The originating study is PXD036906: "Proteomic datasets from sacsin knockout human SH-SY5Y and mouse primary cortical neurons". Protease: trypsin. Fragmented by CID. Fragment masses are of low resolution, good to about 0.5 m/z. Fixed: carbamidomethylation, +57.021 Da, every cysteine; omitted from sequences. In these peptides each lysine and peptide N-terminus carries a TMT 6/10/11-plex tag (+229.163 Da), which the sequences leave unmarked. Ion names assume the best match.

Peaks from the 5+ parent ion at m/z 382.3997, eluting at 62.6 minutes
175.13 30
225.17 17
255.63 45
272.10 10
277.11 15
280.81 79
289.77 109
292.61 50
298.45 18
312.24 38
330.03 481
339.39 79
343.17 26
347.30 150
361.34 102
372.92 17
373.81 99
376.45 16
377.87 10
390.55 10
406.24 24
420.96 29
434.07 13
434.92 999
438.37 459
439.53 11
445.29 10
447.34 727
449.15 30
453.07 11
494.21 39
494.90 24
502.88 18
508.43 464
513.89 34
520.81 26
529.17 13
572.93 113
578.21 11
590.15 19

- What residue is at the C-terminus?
  Arginine (R)

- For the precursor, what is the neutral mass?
  The expression (m/z − 1.00728) × 5 evaluates to 1906.962 Da.

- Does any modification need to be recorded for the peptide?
  Nope.

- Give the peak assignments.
  434.92 b5++, 447.34 y7++, 508.43 b6++, 438.37 y7-H2O++, 347.30 y5++, 572.93 b7++, 289.77 y4++, 361.34 b4++, 373.81 y6-H2O++, 312.24 y2, 449.15 y3, 175.13 y1, 520.81 y8++, 343.17 b1

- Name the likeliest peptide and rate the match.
    LHIQFFEADEHHR | 99%